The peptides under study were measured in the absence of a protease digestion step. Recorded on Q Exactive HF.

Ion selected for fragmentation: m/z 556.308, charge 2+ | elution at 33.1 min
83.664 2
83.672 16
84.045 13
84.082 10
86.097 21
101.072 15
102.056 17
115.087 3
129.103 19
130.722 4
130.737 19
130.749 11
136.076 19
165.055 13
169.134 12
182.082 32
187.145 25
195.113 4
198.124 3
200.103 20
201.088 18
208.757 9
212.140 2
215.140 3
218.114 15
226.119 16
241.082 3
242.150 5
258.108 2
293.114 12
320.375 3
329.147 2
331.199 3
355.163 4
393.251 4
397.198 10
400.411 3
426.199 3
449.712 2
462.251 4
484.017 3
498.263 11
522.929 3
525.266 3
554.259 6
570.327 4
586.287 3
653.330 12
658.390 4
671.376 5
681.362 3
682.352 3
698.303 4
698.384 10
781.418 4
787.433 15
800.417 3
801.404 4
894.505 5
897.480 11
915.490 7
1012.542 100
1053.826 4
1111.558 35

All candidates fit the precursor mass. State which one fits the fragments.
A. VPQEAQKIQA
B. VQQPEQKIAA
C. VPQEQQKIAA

A (VPQEAQKIQA).

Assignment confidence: 0.99
Labelled peaks: {"218.114": "y2 +QA", "331.199": "y3 +I", "658.390": "y6 +AQK", "787.433": "y7 +E", "915.490": "y8 +Q", "1012.542": "y9 +P", "525.266": "b5", "653.330": "b6 +Q", "781.418": "b7 +K", "894.505": "b8 +I", "200.103": "y2-H2O", "201.088": "y2-NH3", "570.327": "y5-NH3", "897.480": "y8-H2O", "498.263": "y9-NH3++", "169.134": "a2", "329.147": "internal QEA", "355.163": "internal PQE", "426.199": "internal PQEA", "554.259": "internal PQEAQ", "682.352": "internal PQEAQK", "84.045": "Imm-E-H2O", "84.082": "Imm-K-NH3", "86.097": "Imm-L/I", "101.072": "Imm-Q", "102.056": "Imm-E"}